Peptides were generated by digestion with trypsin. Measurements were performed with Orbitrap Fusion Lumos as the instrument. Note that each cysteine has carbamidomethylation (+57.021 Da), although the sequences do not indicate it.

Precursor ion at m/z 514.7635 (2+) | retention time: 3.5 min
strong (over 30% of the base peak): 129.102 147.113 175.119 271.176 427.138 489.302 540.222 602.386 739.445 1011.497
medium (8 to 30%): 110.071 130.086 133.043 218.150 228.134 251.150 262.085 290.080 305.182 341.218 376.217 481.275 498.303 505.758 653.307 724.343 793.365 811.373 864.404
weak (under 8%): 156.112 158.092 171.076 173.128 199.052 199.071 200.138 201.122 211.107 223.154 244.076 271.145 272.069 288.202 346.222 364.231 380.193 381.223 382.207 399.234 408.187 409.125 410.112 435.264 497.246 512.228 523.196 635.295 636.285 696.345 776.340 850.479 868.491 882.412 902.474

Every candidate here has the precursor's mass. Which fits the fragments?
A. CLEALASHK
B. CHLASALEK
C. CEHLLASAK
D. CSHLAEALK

Answer: C (CEHLLASAK). A count of matched b and y ions gives 3 for A, 3 for B, 15 for C and 3 for D.

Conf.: confident
Peak annotations:
y1 +K: 147.113
y2 +A: 218.150
y3 +S: 305.182
y4 +A: 376.217
y5 +L: 489.302
y6 +L: 602.386
y7 +H: 739.445
y8 +E: 868.491
b2 +CE: 290.080
b3 +H: 427.138
b4 +L: 540.222
b5 +L: 653.307
b6 +A: 724.343
b7 +S: 811.373
b8 +A: 882.412
y1-H2O: 129.102
y1-NH3: 130.086
y2-H2O: 200.138
y2-NH3: 201.122
y8-H2O: 850.479
b2-H2O: 272.069
b3-H2O: 409.125
b5-H2O: 635.295
b7-H2O: 793.365
b8-H2O: 864.404
a1: 133.043
a2: 262.085
a4: 512.228
a6: 696.345
p-H2O^2: 505.758
internal-HL-CO: 223.154
internal-HL: 251.150
internal-HLL: 364.231
internal-EHL: 380.193
imm(H): 110.071